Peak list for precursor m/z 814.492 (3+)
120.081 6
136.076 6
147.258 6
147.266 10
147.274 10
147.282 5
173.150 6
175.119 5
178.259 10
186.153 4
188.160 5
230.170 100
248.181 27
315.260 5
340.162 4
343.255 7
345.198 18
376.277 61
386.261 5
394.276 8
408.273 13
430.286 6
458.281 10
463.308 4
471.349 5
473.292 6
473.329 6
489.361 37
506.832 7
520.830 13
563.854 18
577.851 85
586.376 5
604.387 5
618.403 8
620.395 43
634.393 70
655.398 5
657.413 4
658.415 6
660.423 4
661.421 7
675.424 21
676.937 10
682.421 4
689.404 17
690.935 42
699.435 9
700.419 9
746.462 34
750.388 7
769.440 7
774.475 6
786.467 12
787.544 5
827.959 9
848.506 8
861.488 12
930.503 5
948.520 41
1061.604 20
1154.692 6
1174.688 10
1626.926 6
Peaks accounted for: 376.277 -> y1; 489.361 -> y2; 618.403 -> y3; 675.424 -> y4; 746.462 -> y5; 861.488 -> y6; 948.520 -> y7; 1061.604 -> y8; 1174.688 -> y9; 1626.926 -> y13; 345.198 -> b1; 458.281 -> b2; 408.273 -> b3(2+); 520.830 -> b5(2+); 1154.692 -> b6; 577.851 -> b6(2+); 634.393 -> b7(2+); 690.935 -> b8(2+); 848.506 -> b11(2+); 471.349 -> y2-H2O; 657.413 -> y4-H2O; 930.503 -> y7-H2O; 682.421 -> b8-NH3(2+); 430.286 -> a2; 787.544 -> a3; 340.162 -> PQN internal; 230.170 -> intact tag
Possible identities: {"(tmt)-DLK(tmt)PQNLLISDAGELK(tmt)": "firm"}
Mods: a TMT 6/10/11-plex tag on the N-terminus, a TMT 6/10/11-plex tag on K3 and a TMT 6/10/11-plex tag on K16 | Molecular formula: C101[13C]12H192N23[15N]3O32 | Share of listed intensity explained: 66% | Measured neutral mass: 2440.454 Da | Residues the ladder does not order: P4-Q5

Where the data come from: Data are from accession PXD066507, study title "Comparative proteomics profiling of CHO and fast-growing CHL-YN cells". Source organism: Cricetulus griseus. Recorded for this sample: tmt channels: CHO-K1-IgG cells, CHL-YN-IgG cells, lung tissue (triplicates); fraction: 12. Proteins were subjected to digestion with trypsin. Fragmentation by HCD; spectra measured on Orbitrap Fusion Lumos.